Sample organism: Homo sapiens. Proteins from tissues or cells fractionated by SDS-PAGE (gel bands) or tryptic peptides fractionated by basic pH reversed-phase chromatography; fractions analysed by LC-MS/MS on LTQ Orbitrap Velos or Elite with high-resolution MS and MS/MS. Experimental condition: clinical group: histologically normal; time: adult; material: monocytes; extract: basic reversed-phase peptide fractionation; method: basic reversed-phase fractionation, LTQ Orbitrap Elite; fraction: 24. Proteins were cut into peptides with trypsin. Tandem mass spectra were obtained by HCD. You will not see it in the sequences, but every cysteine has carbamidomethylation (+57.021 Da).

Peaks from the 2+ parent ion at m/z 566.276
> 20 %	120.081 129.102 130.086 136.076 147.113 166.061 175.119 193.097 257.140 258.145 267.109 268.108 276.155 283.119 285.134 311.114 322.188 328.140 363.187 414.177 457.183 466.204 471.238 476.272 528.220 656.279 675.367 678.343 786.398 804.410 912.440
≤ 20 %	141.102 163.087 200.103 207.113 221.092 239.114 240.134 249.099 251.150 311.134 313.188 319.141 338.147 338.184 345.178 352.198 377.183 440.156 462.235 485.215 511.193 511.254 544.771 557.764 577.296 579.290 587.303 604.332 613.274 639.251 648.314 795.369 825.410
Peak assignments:
y1 +K	147.113
y2 +E	276.155
y3 +S	363.187
y4 +L	476.272
y5 +Q	604.332
y6 +A	675.367
y6^2	338.184
y7 +E	804.410
y8^2 +H	471.238
b2 +[Carbamyl]-FH	328.140
b3 +E	457.183
b4 +A	528.220
b5 +Q	656.279
y1-18	129.102
y1-17	130.086
y2-18	258.145
y3-18	345.178
y5-17	587.303
y7-18	786.398
y8-18^2	462.235
b5-17	639.251
a1	163.087
precursor-17^2	557.764
internal AQ	200.103
internal HE-28	239.114
internal HE-18	249.099
internal HE	267.109
internal AQL	313.188
internal HEA	338.147
internal HEAQ	466.204
immonium F	120.081
Assignment: [Carbamyl]-FHEAQLSEK
Probability correct: 0.99
PTMs: carbamylation on the N-terminus
Chemical formula: C49H74N14O17
Theoretical neutral mass: 1130.5356 Da
Protein: Nuclear pore complex protein Nup155 (NUP155, O75694)
Protein positions: 767-775
Precursor neutral mass: 1130.537 Da